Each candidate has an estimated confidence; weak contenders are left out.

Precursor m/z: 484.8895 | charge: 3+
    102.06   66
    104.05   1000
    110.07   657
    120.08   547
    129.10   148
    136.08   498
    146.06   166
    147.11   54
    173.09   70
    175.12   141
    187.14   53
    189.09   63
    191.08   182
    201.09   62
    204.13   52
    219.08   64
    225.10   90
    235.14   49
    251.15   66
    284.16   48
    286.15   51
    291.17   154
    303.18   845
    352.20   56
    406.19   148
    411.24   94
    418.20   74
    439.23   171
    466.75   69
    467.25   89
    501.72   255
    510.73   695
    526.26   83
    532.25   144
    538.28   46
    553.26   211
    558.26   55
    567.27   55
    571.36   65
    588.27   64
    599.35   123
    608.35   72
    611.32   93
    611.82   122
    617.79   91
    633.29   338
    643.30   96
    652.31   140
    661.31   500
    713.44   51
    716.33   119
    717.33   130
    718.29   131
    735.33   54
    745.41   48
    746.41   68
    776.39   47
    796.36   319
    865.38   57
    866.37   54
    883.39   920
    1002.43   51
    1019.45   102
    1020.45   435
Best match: MSTIHSYTNDQR [0.99]
Modified residues: none
Theoretical neutral mass: 1451.6463 Da
Bonds covered: 11 of 11
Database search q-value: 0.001
Protein: Glyceraldehyde-3-phosphate dehydrogenase (Amuc_1417, B2UKW7)
Residues: 174-185
Stretches of unproven order: none
Peak labels: 104.05 imm. M, 883.39 y7, 303.18 y2, 510.73 y8^2, 110.07 imm. H, 661.31 y11^2, 136.08 imm. Y, 1020.45 y8, 633.29 y5, 796.36 y6, 501.72 y8-H2O^2, 191.08 a2, 439.23 int. STIH, 532.25 y4, 175.12 y1, 652.31 y11-H2O^2, 617.79 y10^2, 225.10 int. HS, 418.20 y3, 251.15 int. IH, 219.08 b2, 189.09 int. ST, 865.38 y7-H2O, 352.20 int. TIH, 558.26 y9-H2O^2, 567.27 y9^2, 866.37 y7-NH3, 286.15 y2-NH3, 1002.43 y8-H2O

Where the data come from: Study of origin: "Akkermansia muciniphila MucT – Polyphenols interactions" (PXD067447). Organism(s): Akkermansia muciniphila ATCC BAA-835. The sample: strain: MucT (ATCC BAA-835); material: cells; medium: basal medium; treatment: vehicle control; time: 12 h. Protein cleavage by trypsin. The mass spectrometer used was Orbitrap Exploris 480, with HCD as the fragmentation method.